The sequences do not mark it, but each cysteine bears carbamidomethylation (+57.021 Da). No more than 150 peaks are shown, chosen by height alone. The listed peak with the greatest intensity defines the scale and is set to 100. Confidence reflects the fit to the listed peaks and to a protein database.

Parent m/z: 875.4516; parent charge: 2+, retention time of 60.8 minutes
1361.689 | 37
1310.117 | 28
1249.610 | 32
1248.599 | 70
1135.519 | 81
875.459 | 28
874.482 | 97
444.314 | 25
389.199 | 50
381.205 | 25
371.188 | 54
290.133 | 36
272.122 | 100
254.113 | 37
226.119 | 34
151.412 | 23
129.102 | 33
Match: STTVILTCGEEDAILK (0.90)
Mods: only the fixed ones
Precursor error: +1.2 ppm
Explained intensity: 66%
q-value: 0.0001
Protein's organism: Aspergillus brasiliensis
Observed mass: 1748.889 Da
Order taken from the database: S1-T3, T7-D12, A13-K16
Fragment annotation: 272.122 is b3-H2O, 1135.519 is y10, 1248.599 is y11, 371.188 is b4-H2O, 389.199 is b4, 1361.689 is y12, 290.133 is b3, 129.102 is y1-H2O, 1249.610 is y11 M+1, 444.314 is y4

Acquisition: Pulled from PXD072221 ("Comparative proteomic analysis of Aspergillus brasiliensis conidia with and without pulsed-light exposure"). The sample was prepared from Aspergillus brasiliensis CBS 101740. The sample: strain: CBS 101740; material: conidia; treatment: untreated control; dose: 0 J/cm2. The digestion used trypsin. The measurements were made on Q Exactive HF.